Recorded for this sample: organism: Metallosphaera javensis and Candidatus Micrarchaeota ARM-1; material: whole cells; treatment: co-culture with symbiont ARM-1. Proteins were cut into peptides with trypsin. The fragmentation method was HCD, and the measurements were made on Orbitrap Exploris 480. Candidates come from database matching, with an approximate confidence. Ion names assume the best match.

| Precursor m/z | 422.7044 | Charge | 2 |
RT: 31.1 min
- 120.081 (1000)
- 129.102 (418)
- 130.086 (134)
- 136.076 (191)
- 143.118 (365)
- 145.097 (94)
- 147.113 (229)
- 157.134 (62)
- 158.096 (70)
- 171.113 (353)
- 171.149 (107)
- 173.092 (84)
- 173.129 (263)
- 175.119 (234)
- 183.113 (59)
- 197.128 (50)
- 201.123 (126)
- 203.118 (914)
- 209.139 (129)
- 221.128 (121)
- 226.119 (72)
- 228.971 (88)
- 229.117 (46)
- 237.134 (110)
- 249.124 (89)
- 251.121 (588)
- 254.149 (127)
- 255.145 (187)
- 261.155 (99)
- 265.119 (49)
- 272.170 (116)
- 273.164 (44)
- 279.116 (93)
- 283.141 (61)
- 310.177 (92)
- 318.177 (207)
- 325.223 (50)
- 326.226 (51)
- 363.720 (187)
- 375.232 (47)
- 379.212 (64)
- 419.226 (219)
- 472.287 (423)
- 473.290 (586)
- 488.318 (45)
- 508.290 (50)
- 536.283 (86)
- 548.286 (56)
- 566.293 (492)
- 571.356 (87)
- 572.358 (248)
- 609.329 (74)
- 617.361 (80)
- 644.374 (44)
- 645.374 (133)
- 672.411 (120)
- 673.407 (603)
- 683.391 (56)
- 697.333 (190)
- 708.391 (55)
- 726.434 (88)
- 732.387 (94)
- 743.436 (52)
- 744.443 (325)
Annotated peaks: y1 147.113; y2 261.155; y3 318.177; y4 419.226; y5 566.293; y6 697.333; b2 279.116; y1-H2O 129.102; y1-NH3 130.086; y5-H2O 548.286; a2 251.121; imm(F) 120.081
Candidates, best first:
1) FMFTGNK, 99%
Modified residues: none
Elemental formula: C39H57N9O10S
Calculated mass: 843.3949 Da
Mass error: -0.8 ppm